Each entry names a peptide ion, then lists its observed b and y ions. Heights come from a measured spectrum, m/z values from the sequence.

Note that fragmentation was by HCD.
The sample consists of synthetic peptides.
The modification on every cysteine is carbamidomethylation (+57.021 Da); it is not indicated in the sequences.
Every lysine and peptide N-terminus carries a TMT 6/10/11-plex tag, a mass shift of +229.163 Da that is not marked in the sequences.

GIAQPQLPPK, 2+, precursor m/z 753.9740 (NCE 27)
570.381 → 1000 <y3>
599.371 → 760 <b4>
937.567 → 540 <b7>
908.577 → 510 <y6>
471.313 → 160 <b3>
824.483 → 160 <b6>
376.276 → 150 <y1>
400.276 → 130 <b2>
683.465 → 120 <y4>
473.328 → 70 <y2>
1107.672 → 50 <y8>
287.192 → 30 <b1>
454.792 → 30 <y6++>
1036.635 → 30 <y7>
811.524 → 20 <y5>
1034.620 → 10 <b8>

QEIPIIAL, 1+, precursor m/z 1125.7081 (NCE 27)
600.355 → 1000 <b3>
923.576 → 310 <b6>
487.271 → 270 <b2>
810.492 → 220 <b5>
994.613 → 170 <b7>
526.360 → 70 <y5>
358.229 → 50 <b1>
697.408 → 40 <b4>
639.444 → 10 <y6>

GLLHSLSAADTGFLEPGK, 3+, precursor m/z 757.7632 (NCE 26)
530.350 → 1000 <y3>
871.470 → 550 <b15++>
750.406 → 520 <b13++>
676.872 → 380 <b12++>
659.393 → 310 <y4>
806.948 → 300 <b14++>
597.838 → 220 <b10++>
772.477 → 190 <y5>
648.361 → 170 <b11++>
667.861 → 170 <y11++>
540.324 → 130 <b9++>
265.679 → 110 <y3++>
504.806 → 60 <b8++>
976.567 → 60 <y7>
433.297 → 50 <y2>
469.287 → 50 <b7++>
919.545 → 50 <y6>
460.276 → 40 <y6++>
369.229 → 30 <b5++>
376.276 → 30 <y1>
425.771 → 30 <b6++>
650.419 → 30 <b4>
850.535 → 30 <b6>
1077.614 → 30 <y8>
1192.641 → 30 <y9>
1194.668 → 30 <b10>
513.360 → 20 <b3>
1008.604 → 20 <b8>
1079.641 → 20 <b9>
937.567 → 10 <b7>
1263.678 → 10 <y10>
1352.737 → 10 <b12>

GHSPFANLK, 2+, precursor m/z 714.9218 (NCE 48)
287.192 → 1000 <b1>
424.251 → 730 <b2>
376.276 → 470 <y1>
511.283 → 420 <b3>
489.360 → 190 <y2>
603.403 → 160 <y3>
674.440 → 120 <y4>
755.404 → 100 <b5>
918.561 → 70 <y6>
608.335 → 40 <b4>
821.508 → 40 <y5>
940.484 → 40 <b7>
826.441 → 30 <b6>

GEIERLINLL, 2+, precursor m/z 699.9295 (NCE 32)
634.382 → 1000 <b9++>
577.840 → 885 <b8++>
529.318 → 385 <b3>
407.735 → 365 <b5++>
416.234 → 346 <b2>
658.361 → 289 <b4>
520.819 → 250 <b7++>
741.498 → 231 <y6>
245.186 → 212 <y2>
464.277 → 212 <b6++>
983.625 → 212 <y8>
287.192 → 135 <b1>
359.229 → 96 <y3>
1154.673 → 96 <b8>
870.541 → 58 <y7>
1040.630 → 58 <b7>
1112.667 → 58 <y9>
132.102 → 38 <y1>

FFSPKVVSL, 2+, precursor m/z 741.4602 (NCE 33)
632.397 → 1000 <b7++>
582.863 → 650 <b6++>
675.913 → 460 <b8++>
377.239 → 370 <b1>
533.328 → 250 <b5++>
611.339 → 240 <b3>
871.581 → 240 <y6>
524.307 → 210 <b2>
1105.682 → 180 <y8>
958.613 → 140 <y7>
219.134 → 20 <y2>
774.529 → 20 <y5>

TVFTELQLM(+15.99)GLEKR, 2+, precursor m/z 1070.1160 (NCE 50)
331.218 → 1000 <b1>
430.286 → 400 <b2>
577.355 → 310 <b3>
175.119 → 250 <y1>
807.445 → 240 <b5>
678.402 → 220 <b4>
532.377 → 130 <y2>
920.529 → 80 <b6>
831.525 → 70 <y5>
1048.588 → 60 <b7>
661.419 → 40 <y3>

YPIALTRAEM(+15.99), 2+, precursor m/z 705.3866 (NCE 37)
393.234 → 1000 <b1>
674.407 → 610 <b4>
1017.540 → 242 <y9>
622.864 → 232 <b9++>
787.492 → 211 <b5>
603.370 → 189 <b3>
522.824 → 147 <b7++>
166.053 → 84 <y1>
888.539 → 84 <b6>
490.286 → 63 <b2>
807.403 → 53 <y7>
558.342 → 42 <b8++>
736.366 → 21 <y6>
920.487 → 21 <y8>
295.096 → 11 <y2>
366.133 → 11 <y3>

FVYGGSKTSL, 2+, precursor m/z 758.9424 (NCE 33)
377.239 → 1000 <b1>
476.307 → 750 <b2>
639.370 → 375 <b3>
1041.578 → 375 <y8>
599.355 → 250 <b7++>
649.879 → 250 <b8++>
693.395 → 250 <b9++>
878.514 → 250 <y7>
1140.646 → 250 <y9>

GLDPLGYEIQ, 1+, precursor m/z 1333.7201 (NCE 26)
515.303 → 1000 <b3>
1187.651 → 600 <b9>
1074.567 → 460 <b8>
945.524 → 210 <b7>
819.425 → 190 <y7>
725.440 → 180 <b5>
782.461 → 110 <b6>
400.276 → 40 <b2>
612.355 → 30 <b4>
934.452 → 30 <y8>

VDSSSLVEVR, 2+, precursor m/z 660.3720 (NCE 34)
274.187 → 1000 <y2>
175.119 → 480 <y1>
444.266 → 330 <b2>
1046.557 → 240 <b8>
818.446 → 220 <b6>
876.479 → 190 <y8>
329.239 → 180 <b1>
705.362 → 160 <b5>
917.514 → 140 <b7>
991.505 → 120 <y9>
531.298 → 40 <b3>
618.330 → 40 <b4>
1145.625 → 40 <b9>
403.230 → 30 <y3>
789.446 → 30 <y7>
502.298 → 20 <y4>
615.382 → 20 <y5>
702.414 → 20 <y6>

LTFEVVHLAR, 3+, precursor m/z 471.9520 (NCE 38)
720.413 → 1000 <b4>
496.299 → 990 <y4>
248.653 → 820 <y4++>
359.240 → 640 <y3>
444.302 → 480 <b2>
595.367 → 460 <y5>
591.370 → 450 <b3>
175.119 → 340 <y1>
819.481 → 300 <b5>
246.156 → 230 <y2>
343.254 → 220 <b1>
694.436 → 140 <y6>
298.187 → 130 <y5++>
918.550 → 70 <b6>
823.478 → 40 <y7>
347.722 → 30 <y6++>
528.308 → 10 <b7++>
970.547 → 10 <y8>
1071.595 → 10 <y9>

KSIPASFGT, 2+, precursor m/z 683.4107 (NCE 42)
674.460 → 1000 <b2>
478.321 → 880 <b5++>
587.428 → 693 <b1>
787.544 → 667 <b3>
521.837 → 573 <b6++>
442.802 → 227 <b4++>
955.634 → 160 <b5>
1042.666 → 160 <b6>
579.277 → 120 <y6>
177.087 → 107 <y2>
120.066 → 93 <y1>
623.882 → 67 <b8++>
595.371 → 53 <b7++>
884.597 → 53 <b4>
324.155 → 27 <y3>